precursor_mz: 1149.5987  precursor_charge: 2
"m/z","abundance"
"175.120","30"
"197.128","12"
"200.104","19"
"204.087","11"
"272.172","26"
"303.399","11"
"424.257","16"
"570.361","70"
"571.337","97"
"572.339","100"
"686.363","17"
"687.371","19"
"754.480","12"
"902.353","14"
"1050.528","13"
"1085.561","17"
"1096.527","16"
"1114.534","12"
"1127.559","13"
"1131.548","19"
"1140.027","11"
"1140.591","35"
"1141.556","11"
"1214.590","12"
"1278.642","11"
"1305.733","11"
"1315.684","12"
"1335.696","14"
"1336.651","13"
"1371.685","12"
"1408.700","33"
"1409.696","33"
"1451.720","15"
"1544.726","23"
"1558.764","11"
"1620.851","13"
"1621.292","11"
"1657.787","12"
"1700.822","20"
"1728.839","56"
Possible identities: {"AQLSDYSDIVTTLDLAPPTKK with a sodium ion in place of a proton (+21.982 Da) (unlocalised)": "uncertain"}
Neutral mass: 2297.183 Da
Fragment annotation: y5 = 570.361, b16 = 1728.839, parent-18^2+ = 1140.591, b14 = 1544.726, a16 = 1700.822, b2 = 200.104, int PPTK = 424.257, y15 = 1620.851, y7 = 754.480, b15 = 1657.787, y12 = 1305.733

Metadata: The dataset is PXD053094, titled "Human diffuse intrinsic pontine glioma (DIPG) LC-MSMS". Sample species: Homo sapiens. Conditions of this sample: material: anti-Flag immunoprecipitate from whole-cell lysate; extract: Flag affinity pull-down, SDS-PAGE gel bands. The protease here was trypsin. Acquisition details: instrument Q Exactive HF, fragmentation HCD.